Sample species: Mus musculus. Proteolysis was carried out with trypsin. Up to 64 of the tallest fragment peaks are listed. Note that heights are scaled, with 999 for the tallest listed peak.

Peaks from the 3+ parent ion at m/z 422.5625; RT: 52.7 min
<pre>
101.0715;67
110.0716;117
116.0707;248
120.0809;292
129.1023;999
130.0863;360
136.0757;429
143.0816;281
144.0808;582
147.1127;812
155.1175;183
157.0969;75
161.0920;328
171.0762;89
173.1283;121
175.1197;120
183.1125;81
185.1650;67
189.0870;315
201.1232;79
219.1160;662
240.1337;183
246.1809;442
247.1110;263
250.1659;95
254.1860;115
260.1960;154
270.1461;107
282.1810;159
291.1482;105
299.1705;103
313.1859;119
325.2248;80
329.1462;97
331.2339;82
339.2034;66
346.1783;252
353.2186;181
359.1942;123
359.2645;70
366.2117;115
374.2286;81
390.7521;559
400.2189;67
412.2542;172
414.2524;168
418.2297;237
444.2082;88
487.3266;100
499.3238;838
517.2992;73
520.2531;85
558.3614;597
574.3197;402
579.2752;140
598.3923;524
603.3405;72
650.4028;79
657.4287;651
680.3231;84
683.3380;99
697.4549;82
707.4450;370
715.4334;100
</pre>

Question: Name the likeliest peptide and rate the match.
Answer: YKSEALGVGDVK - 99%

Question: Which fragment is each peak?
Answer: 147.11 y1 | 246.18 y2 | 418.23 y4 | 517.30 y5 | 574.32 y6 | 579.28 b5 | 129.10 y1-H2O | 130.09 y1-NH3 | 400.22 y4-H2O | 136.08 imm. Y
Looks chimeric with: M[Oxidation]VVPAALK/2 at m/z 422.75, with 247.11 b2 | 260.20 y2 | 331.23 y3 | 346.18 b3 | 499.32 y5 | 598.39 y6